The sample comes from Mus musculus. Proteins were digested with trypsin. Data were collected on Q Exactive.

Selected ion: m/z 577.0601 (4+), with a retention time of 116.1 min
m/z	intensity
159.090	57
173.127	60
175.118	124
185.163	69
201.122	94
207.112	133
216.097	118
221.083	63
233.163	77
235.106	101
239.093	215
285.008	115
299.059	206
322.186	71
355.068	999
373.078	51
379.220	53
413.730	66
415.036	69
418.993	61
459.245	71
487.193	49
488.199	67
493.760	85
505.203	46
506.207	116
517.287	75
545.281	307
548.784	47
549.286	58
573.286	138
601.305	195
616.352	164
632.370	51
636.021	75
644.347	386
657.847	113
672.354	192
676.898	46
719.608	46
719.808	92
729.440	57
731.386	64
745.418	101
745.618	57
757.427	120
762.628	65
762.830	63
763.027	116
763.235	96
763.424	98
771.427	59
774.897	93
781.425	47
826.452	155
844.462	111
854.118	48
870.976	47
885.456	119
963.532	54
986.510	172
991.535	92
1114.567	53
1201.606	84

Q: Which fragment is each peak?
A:
175.12  y1
322.19  y2
459.25  y3
573.29  y4
672.35  y5
771.43  y6
885.46  y7
986.51  y8
493.76  y8++
1114.57  y9
1201.61  y10
601.31  y10++
657.85  y11++
731.39  y12++
774.90  y13++
545.28  b5
644.35  b6
757.43  b7
379.22  b7++
844.46  b8
991.54  b9
548.78  y9-H2O++
826.45  b8-H2O
413.73  b8-H2O++
517.29  a5
616.35  a6
729.44  a7
963.53  a9
173.13  int LS-CO
201.12  int LS
207.11  int SF-CO
216.10  int SQ
235.11  int SF
549.29  y9-H2O++ M+1

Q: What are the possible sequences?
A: RPGSFVLSFLSQTNVVNHFR
Certainty: 99%

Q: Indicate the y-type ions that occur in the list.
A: y1, y2, y3, y4, y5, y6, y7, y8, y9, y10, y11, y12 and y13.

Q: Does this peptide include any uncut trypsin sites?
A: None were missed.

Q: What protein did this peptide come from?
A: Ras GTPase-activating protein 1 (Rasa1, E9PYG6), residues 203 to 222.